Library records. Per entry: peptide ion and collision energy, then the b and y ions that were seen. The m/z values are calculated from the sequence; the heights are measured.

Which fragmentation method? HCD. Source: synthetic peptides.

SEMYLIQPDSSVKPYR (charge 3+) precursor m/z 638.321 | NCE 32
175.119	7	y_1+
217.082	100	b_2+
348.122	37	b_3+
418.735	12	y_7++
435.235	27	y_3+
476.248	4	y_8++
511.186	9	b_4+
524.775	77	y_9++
563.330	11	y_4+
588.804	13	y_10++
624.270	4	b_5+
645.346	18	y_11++
662.398	4	y_5+
701.888	18	y_12++
749.430	4	y_6+
783.420	10	y_13++
836.462	13	y_7+
848.940	3	y_14++
951.489	5	y_8+
1048.542	84	y_9+
1176.601	12	y_10+
1289.685	4	y_11+

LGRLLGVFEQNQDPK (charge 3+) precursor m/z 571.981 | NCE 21
147.113	4	y_1+
244.166	79	y_2+
277.195	1	b_5++
301.151	1	y_5++
305.705	1	b_6++
327.214	2	b_3+
355.240	20	b_7++
359.193	15	y_3+
365.180	12	y_6++
428.774	27	b_8++
429.701	18	y_7++
440.298	2	b_4+
487.251	14	y_4+
493.295	46	b_9++
503.235	66	y_8++
552.770	2	y_9++
553.382	13	b_5+
557.324	28	b_10++
581.280	2	y_10++
601.294	46	y_5+
610.404	14	b_6+
614.346	12	b_11++
678.375	12	b_12++
709.472	100	b_7+
729.353	53	y_6+
735.889	46	b_13++
800.926	1	y_14++
856.540	25	b_8+
858.395	36	y_7+
985.583	11	b_9+
1005.464	15	y_8+
1113.641	2	b_10+

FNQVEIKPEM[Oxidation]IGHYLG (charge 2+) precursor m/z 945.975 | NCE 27
262.119	41	b_2+
390.177	69	b_3+
489.246	46	y_4+
546.267	13	y_5+
618.288	40	b_5+
637.334	12	y_11++
731.372	42	b_6+
770.385	100	b_13++
815.419	22	y_14++
851.917	93	b_14++
908.459	76	b_15++
1032.482	76	y_9+
1085.563	14	b_9+
1160.577	39	y_10+
1273.661	34	y_11+
1345.682	13	b_11+
1402.703	53	y_12+
1501.772	20	y_13+

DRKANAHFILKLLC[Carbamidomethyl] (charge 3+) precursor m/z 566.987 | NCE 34
179.048	100	y_1+
272.135	3	b_2+
292.133	33	y_2+
397.207	76	b_7++
405.217	4	y_3+
470.741	58	b_8++
522.307	8	y_8++
527.283	47	b_9++
533.312	10	y_4+
583.825	39	b_10++
585.310	6	b_5+
646.396	13	y_5+
647.873	21	b_11++
656.347	10	b_6+
704.415	31	b_12++
714.413	1	y_12++
759.480	11	y_6+
760.957	11	b_13++
793.406	7	b_7+
906.548	9	y_7+
940.475	3	b_8+
1053.559	3	b_9+
1166.643	3	b_10+

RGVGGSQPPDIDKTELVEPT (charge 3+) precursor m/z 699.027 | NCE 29
120.066	11	y_1+
217.118	100	y_2+
313.198	2	b_3+
321.670	1	b_7++
346.161	5	y_3+
427.241	2	b_5+
514.273	5	b_6+
642.332	67	b_7+
654.339	1	b_13++
687.356	2	y_6+
704.863	3	b_14++
727.375	5	y_13++
739.385	5	b_8+
769.384	11	b_15++
825.926	8	b_16++
875.460	4	b_17++
939.981	14	b_18++
951.464	11	b_10+
1064.548	11	b_11+
1179.575	9	b_12+
1356.689	1	y_12+

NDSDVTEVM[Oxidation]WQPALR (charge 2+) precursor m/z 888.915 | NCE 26
175.119	11	y_1+
230.077	11	b_2+
288.203	4	y_2+
317.109	4	b_3+
359.240	2	y_3+
432.136	36	b_4+
456.293	100	y_4+
531.205	16	b_5+
584.352	26	y_5+
623.816	1	y_10++
632.252	7	b_6+
761.295	10	b_7+
770.431	28	y_6+
774.380	1	y_13++
860.363	12	b_8+
917.466	47	y_7+
1007.399	8	b_9+
1016.535	35	y_8+
1145.577	26	y_9+
1193.478	4	b_10+
1246.625	56	y_10+
1321.536	12	b_11+
1345.693	9	y_11+
1460.720	5	y_12+
1547.752	1	y_13+